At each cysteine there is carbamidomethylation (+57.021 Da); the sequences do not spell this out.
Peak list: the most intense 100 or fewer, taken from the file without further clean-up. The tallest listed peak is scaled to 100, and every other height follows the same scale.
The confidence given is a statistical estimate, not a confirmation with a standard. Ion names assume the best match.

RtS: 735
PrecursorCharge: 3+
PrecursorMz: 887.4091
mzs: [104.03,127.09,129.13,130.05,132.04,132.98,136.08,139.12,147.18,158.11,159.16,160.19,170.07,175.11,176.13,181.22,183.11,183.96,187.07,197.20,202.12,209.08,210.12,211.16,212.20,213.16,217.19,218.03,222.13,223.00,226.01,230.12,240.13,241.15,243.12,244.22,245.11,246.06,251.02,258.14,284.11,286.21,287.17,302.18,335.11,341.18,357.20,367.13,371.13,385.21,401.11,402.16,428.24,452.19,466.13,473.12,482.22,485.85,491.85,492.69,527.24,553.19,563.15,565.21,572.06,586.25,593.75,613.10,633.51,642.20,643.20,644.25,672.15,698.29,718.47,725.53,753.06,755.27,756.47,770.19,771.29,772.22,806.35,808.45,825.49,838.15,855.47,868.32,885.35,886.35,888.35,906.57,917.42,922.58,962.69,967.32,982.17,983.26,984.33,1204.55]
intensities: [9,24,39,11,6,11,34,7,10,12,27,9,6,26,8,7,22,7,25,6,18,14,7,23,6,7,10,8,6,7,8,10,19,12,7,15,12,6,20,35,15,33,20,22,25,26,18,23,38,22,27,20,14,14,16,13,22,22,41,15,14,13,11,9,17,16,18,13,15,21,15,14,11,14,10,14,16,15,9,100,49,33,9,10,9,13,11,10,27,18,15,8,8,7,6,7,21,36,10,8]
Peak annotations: 175.11 [y1 +R], 335.11 [y2 +C], 482.22 [y3 +F], 642.20 [y4 +C], 770.19 [y5 +Q], 885.35 [y6 +D], 491.85 [y7 2+ +P], 258.14 [b2 +EK], 371.13 [b3 +L], 158.11 [y1-NH3], 868.32 [y6-NH3], 240.13 [b2-H2O], 230.12 [a2], 104.03 [imm M], 136.08 [imm Y], 771.29 [y5 isotope], 886.35 [y6 isotope]
Peptide call: EKLPLSSVSYSNMIEPDQCFCR (confidence 99%)
Mods: only the fixed ones
Molecular formula: C113H178N30O38S3
Calculated mass: 2659.2080 Da
Stretches of unproven order: E1-K2, P4-E15

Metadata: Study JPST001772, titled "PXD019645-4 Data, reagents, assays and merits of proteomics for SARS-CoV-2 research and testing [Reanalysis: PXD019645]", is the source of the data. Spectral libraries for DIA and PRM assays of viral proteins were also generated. Digest: trypsin. For these measurements the instrument was Orbitrap Fusion Lumos. Fragment m/z values are accurate only to about 0.5.